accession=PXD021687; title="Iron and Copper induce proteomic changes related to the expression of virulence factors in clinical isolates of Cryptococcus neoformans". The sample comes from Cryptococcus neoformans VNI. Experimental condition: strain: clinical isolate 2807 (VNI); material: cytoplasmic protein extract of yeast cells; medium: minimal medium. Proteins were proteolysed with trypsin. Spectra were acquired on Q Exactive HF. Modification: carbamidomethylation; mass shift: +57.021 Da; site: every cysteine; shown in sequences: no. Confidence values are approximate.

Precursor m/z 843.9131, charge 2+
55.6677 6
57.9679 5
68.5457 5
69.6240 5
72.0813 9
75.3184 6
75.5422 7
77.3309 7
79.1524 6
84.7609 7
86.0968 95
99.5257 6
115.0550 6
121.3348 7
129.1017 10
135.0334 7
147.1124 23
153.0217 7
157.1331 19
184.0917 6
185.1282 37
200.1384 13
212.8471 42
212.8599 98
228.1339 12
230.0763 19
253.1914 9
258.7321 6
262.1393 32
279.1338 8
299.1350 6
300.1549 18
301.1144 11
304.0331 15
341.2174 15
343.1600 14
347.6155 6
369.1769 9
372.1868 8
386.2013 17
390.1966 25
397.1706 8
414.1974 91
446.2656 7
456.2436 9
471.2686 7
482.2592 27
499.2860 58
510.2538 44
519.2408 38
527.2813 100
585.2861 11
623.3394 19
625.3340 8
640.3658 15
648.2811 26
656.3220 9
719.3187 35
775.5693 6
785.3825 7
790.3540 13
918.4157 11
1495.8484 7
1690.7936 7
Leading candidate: IADNILEQAAEEQDK (0.99)
Modified residues: none
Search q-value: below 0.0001
From protein: LSM complex subunit LSM4 (LSM4, J9VQ10)
Position in protein: 71-85
Neutral mass: 1685.812 Da
Labelled peaks: 527.28 b5; 86.10 imm. L/I; 414.20 b4; 499.29 a5; 510.25 b5-NH3; 519.24 y4; 185.13 b2; 719.32 y6; 262.14 y2; 648.28 y5; 390.20 y3; 147.11 y1; 623.34 b6-NH3; 230.08 internal DN; 157.13 a2; 300.15 b3; 386.20 a4; 341.22 internal NIL; 640.37 b6; 343.16 internal DNI; 200.14 internal NI-CO; 790.35 y7; 228.13 internal NI; 918.42 y8; 301.11 internal ADN; 129.10 y1-H2O; 456.24 internal DNIL; 372.19 y3-H2O; 397.17 b4-NH3